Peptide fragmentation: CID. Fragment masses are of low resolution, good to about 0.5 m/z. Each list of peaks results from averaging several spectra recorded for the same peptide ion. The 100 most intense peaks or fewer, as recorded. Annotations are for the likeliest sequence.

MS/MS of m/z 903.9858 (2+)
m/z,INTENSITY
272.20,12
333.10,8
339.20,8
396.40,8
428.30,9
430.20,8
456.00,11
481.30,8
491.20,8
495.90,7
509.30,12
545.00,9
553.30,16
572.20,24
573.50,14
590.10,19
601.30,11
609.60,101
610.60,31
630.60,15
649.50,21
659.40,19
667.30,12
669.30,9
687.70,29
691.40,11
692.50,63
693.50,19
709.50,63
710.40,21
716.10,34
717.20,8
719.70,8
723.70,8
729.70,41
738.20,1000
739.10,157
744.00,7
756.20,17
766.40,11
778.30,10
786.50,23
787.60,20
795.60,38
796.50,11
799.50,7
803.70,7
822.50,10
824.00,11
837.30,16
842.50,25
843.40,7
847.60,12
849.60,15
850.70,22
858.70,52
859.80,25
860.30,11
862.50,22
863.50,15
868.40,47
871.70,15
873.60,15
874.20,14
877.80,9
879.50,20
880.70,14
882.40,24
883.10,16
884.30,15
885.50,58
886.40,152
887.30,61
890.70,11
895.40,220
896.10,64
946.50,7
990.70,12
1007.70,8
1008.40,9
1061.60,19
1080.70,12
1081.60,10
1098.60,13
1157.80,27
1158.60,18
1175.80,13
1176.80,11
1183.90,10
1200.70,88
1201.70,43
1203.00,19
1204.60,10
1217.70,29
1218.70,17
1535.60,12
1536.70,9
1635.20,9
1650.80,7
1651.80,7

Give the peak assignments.
- b6-H2O, 572.20
- y11++, 609.60
- y13++, 687.70
- y6-NH3, 692.50
- y6-NH3 M+1, 693.50
- y6, 709.50
- y6 M+1, 710.40
- y14++, 738.20
- y15-H2O++, 786.50
- y15++, 795.60
- y8-NH3, 862.50
- y8-NH3 M+1, 863.50
- y11-NH3, 1200.70
- y11-NH3 M+1, 1201.70
- y11, 1217.70
- y11 M+1, 1218.70

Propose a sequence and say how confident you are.
  C[Carbamidomethyl]GDTGVPLQGIPALRPR: 0.99

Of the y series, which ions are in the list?
y6, y11, y13, y14 and y15.